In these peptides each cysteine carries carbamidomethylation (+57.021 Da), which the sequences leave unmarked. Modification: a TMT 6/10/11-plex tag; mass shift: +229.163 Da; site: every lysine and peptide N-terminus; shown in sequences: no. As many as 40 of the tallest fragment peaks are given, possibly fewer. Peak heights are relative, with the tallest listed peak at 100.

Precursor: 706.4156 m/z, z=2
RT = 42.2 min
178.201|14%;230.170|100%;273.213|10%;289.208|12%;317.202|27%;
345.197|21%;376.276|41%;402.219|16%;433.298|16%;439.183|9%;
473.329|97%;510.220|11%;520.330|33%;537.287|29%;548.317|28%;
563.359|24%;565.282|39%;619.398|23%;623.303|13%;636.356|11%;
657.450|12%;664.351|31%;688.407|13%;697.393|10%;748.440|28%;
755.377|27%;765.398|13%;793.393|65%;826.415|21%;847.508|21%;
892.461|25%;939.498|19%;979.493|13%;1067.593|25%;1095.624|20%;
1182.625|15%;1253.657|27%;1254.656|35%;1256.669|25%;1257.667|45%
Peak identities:
whole tag: 230.170
a1: 289.208
b1: 317.202
y1: 376.276
internal PPED: 439.183
y2: 473.329
internal PPEDA: 510.220
y8++: 548.317
internal PPEDAI: 623.303
y4: 657.450
b5: 755.377
b6: 826.415
b7: 939.498
y8: 1095.624
Likeliest peptide: SPPEDAIPK (confidence 99%)
Calculated monoisotopic mass: 1410.8124 Da; Cleavages seen: 5 of 8; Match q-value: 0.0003; Protein match: Regulator of chromosome condensation (Rcc1, Q8VE37); Residues: 11-19; Measured neutral mass: 1410.817 Da
Likely interfering peptide: DGYVEVSGK, charge 2, m/z 706.40; its peaks: b2 402.219, y2 433.298, y3 520.330, b3 565.282, y4 619.398, b4 664.351, y5 748.440, b5 793.393, y6 847.508, b6 892.461, b7 979.493, y8 1067.593

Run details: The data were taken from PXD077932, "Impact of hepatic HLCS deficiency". The sample under study is from Mus musculus. Sample details: run type: fraction series; material: liver; genotype: Hlcs floxed; time: 24 h fasted; tmt mix: eGFP-injected control and iCre-injected Hlcs liver knockout; fraction: 16. Proteolysis was carried out with trypsin. The spectra come from Orbitrap Fusion Lumos, and fragmentation was by HCD.